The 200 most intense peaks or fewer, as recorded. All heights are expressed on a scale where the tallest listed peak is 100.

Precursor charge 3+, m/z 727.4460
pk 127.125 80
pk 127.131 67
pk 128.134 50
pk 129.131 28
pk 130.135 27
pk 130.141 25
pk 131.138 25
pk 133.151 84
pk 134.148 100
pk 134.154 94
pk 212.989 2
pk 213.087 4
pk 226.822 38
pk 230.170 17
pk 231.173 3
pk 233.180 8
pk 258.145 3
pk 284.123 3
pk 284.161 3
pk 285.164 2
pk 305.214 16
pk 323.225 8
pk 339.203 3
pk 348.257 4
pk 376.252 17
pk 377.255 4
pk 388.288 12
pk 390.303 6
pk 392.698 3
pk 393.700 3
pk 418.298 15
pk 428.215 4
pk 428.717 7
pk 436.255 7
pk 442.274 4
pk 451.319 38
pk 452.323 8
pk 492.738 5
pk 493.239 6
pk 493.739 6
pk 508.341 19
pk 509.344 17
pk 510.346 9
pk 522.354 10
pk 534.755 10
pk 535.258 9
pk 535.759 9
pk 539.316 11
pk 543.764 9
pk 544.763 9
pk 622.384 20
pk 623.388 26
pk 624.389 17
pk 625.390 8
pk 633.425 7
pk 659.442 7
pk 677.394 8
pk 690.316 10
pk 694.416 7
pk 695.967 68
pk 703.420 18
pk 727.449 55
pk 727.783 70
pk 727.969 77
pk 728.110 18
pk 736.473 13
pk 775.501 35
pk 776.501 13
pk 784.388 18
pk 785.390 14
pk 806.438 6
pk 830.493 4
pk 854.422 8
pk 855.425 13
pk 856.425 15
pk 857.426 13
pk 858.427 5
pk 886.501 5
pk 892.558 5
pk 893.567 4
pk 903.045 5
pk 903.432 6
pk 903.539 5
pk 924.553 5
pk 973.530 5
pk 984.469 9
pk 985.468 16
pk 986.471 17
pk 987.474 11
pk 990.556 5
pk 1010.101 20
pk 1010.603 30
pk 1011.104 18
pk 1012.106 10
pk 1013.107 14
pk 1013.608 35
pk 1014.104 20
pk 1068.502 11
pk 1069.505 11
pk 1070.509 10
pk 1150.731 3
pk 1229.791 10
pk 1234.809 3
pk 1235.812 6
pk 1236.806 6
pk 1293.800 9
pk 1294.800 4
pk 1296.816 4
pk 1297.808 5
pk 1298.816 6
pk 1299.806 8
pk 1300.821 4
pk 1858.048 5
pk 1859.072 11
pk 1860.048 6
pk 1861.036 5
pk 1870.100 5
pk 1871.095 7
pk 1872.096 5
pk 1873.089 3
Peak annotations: 451.319 y(1)+ +K[+304.2071], 522.354 y(2)+ +A, 775.501 y(5)+ +PGV, 903.045 y(11)++, 376.252 b(1)+ +[+304.2071]-A, 539.316 b(2)+ +Y, 886.501 b(5)+ +FSL, 973.530 b(6)+ +S, 703.420 b(7)++ +K[+304.2071], 694.416 b(7)-H2O++, 348.257 a(1)+, 727.449 precursor+++, 305.214 cleaved tag, 127.125 reporter ion, 127.131 reporter ion, 128.134 reporter ion, 129.131 reporter ion, 130.135 reporter ion, 130.141 reporter ion, 131.138 reporter ion, 133.151 reporter ion, 134.148 reporter ion, 134.154 reporter ion, 377.255 b(1)+ isotope, 452.323 y(1)+ isotope, 727.783 precursor+++ isotope, 728.110 precursor+++ 2nd isotope, 776.501 y(5)+ isotope, 903.539 y(11)++ isotope
Call: [+304.2071]-AYFSLSK[+304.2071]PGVAK[+304.2071]
Certainty: firm
Elemental formula: C84[13C]21H169N17[15N]6O25; Calculated monoisotopic mass: 2179.3187 Da; Matched intensity: 48%; Bond coverage: 7 of 11; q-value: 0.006

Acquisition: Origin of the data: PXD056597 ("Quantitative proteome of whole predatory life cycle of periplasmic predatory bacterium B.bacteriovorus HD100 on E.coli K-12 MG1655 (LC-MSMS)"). The material is from Bdellovibrio bacteriovorus HD100. Conditions of this sample: strain: HD100 and K-12 MG1655; material: cell pellet; genotype: wild type; medium: Ca/HEPES buffer. Digested with trypsin. Analysis was carried out on Orbitrap Fusion Lumos.